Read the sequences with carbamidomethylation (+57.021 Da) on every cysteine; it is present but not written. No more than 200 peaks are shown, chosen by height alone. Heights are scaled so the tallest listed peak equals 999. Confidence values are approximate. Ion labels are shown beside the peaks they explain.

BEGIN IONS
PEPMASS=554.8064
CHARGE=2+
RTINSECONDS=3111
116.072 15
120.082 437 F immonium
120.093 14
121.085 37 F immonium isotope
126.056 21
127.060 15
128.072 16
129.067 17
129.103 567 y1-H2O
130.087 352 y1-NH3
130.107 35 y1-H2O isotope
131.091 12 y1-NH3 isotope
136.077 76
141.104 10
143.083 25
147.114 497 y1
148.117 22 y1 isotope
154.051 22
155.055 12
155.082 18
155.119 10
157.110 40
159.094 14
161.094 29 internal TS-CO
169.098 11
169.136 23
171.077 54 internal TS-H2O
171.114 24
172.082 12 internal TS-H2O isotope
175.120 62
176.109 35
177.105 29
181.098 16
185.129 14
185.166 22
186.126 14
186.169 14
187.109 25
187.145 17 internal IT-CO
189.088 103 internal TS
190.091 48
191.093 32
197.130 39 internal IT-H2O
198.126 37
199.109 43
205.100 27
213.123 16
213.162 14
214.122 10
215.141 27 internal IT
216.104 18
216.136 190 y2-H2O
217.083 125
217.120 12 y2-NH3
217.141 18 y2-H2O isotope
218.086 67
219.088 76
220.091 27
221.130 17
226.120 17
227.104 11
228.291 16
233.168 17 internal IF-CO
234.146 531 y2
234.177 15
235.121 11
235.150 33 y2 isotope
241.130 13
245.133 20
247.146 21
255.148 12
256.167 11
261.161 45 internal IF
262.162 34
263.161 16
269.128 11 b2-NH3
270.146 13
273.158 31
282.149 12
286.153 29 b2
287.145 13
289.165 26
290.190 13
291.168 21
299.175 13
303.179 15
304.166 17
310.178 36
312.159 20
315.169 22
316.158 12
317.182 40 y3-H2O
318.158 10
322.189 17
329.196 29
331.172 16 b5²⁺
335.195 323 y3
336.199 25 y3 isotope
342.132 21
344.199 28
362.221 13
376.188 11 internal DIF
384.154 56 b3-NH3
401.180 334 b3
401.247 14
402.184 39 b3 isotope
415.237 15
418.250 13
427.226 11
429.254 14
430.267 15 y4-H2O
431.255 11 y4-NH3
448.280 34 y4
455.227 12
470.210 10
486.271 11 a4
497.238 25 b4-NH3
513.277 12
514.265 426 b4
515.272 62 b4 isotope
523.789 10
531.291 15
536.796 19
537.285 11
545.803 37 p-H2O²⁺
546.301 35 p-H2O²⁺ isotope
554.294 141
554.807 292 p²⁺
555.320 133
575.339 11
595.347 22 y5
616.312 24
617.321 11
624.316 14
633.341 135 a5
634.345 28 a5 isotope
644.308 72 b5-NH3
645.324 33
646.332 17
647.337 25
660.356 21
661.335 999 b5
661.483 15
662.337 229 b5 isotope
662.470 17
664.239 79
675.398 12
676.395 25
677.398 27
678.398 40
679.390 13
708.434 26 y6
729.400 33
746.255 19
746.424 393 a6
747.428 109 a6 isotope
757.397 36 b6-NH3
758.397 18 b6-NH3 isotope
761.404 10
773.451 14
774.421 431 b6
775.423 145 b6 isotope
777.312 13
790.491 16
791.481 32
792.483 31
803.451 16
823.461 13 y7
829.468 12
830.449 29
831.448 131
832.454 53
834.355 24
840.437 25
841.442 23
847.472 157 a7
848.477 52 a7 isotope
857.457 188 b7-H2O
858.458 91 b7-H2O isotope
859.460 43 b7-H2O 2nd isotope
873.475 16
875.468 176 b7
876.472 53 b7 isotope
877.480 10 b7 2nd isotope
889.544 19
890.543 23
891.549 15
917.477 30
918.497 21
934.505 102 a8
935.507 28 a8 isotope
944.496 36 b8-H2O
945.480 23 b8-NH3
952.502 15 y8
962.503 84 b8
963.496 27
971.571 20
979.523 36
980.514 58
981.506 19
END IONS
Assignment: REDIFITSK - 50%; alternatively REDLFITSK - 50%
These differ only by I and L, which have the same mass.
Precursor neutral mass: 1107.598 Da

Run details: Source species: Bombyx mori. The sample: material: whole animal; time: egg, freshly laid (white); stage: egg. Digestion: trypsin. Instrument: Orbitrap Exploris 480 (fragmentation by HCD).